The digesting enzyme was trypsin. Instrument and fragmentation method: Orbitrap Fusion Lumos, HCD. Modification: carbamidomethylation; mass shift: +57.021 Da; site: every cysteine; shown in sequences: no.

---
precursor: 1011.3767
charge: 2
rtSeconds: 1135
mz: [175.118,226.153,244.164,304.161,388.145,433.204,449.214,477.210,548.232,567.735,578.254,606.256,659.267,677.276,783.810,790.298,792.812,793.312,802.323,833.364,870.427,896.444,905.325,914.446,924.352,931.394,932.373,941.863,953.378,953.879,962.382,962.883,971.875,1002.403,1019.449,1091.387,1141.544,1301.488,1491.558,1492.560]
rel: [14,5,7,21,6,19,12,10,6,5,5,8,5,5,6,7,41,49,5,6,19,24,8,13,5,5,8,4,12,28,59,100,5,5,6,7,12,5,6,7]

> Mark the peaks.
y1 175.12, y2 304.16, y3 433.20, a4 449.21, b4 477.21, y4 548.23, y9++ 567.74, a5 578.25, b5 606.26, y5-H2O 659.27, y5 677.28, b7-H3PO4 790.30, y13-H3PO4++ 792.81, y13-H3PO4++ iso1 793.31, y6 833.36, b8-H3PO4 905.33, y7-NH3 931.39, prec-H3PO4++ 962.38, prec-H3PO4++ iso1 962.88, y8-NH3 1002.40, y8 1019.45, b10-H3PO4 1091.39, b13-H3PO4 1491.56, b13-H3PO4 iso1 1492.56

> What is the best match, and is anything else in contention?
1) (pyro)-QLDHES(ph)DDADREDEER (99%)

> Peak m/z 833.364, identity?
The peak at m/z 833.364 belongs to y6, i.e. the last 6 residues (REDEER), charge 1+.